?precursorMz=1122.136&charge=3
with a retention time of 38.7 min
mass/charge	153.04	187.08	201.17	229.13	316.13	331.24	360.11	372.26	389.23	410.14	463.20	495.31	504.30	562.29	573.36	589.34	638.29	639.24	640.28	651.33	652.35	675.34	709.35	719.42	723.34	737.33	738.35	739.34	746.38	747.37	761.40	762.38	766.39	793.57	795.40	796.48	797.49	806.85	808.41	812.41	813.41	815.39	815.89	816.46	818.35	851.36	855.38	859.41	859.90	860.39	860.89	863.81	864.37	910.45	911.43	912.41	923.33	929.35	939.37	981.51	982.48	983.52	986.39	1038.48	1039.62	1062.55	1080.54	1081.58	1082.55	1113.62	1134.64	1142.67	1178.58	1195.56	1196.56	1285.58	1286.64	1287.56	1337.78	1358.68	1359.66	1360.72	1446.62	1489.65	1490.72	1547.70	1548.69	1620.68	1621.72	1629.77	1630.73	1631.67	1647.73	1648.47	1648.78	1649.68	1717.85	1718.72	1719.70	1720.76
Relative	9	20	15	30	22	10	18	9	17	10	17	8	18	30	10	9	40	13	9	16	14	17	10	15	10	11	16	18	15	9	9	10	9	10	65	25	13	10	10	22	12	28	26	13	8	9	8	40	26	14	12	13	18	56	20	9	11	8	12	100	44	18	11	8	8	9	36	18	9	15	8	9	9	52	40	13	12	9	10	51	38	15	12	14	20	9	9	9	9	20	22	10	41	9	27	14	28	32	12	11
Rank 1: DAEFVIHPEC(cam)SC(cam)TTPMMYDVADGSFDNQK, secure, 99%
PTMs: carbamidomethylation on C10 and carbamidomethylation on C12
Molecular formula: C142H210N36O51S4
Monoisotopic mass: 3363.3829 Da
Matched intensity: 55%
Taxon: Nitrosopumilus maritimus
Neutral mass: 3363.386 Da
Assigned peaks: [(389.23, "y3 +NQK"), (504.30, "y4 +D"), (651.33, "y5 +F"), (738.35, "y6 +S"), (795.40, "y7 +G"), (910.45, "y8 +D"), (981.51, "y9 +A"), (1080.54, "y10 +V"), (1195.56, "y11 +D"), (1358.68, "y12 +Y"), (1489.65, "y13 +M"), (1620.68, "y14 +M"), (1717.85, "y15 +P"), (859.41, "y15++"), (187.08, "b2 +DA"), (316.13, "b3 +E"), (463.20, "b4 +F"), (562.29, "b5 +V"), (675.34, "b6 +I"), (812.41, "b7 +H"), (1038.48, "b9 +PE"), (723.34, "b12++ +C(cam)SC(cam)"), (1647.73, "b14 +TT"), (372.26, "y3-NH3"), (1062.55, "y10-H2O"), (1178.58, "y11-NH3"), (815.39, "b14-H2O++"), (1285.58, "b11 or b22++"), (796.48, "y7 iso1"), (813.41, "b7 iso1"), (911.43, "y8 iso1"), (982.48, "y9 iso1"), (1081.58, "y10 iso1"), (1196.56, "y11 iso1"), (1359.66, "y12 iso1"), (1621.72, "y14 iso1"), (1718.72, "y15 iso1")]

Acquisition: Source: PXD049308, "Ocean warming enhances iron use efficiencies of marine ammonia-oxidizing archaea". Organism of origin: Nitrosopumilus maritimus SCM1. Recorded for this sample: strain: SCM1; material: whole cells; medium: trace metal clean medium with 1 mM ammonia. Enzyme: trypsin. MS instrument: Orbitrap Fusion. The fragment scans are low resolution (about ±0.5 m/z).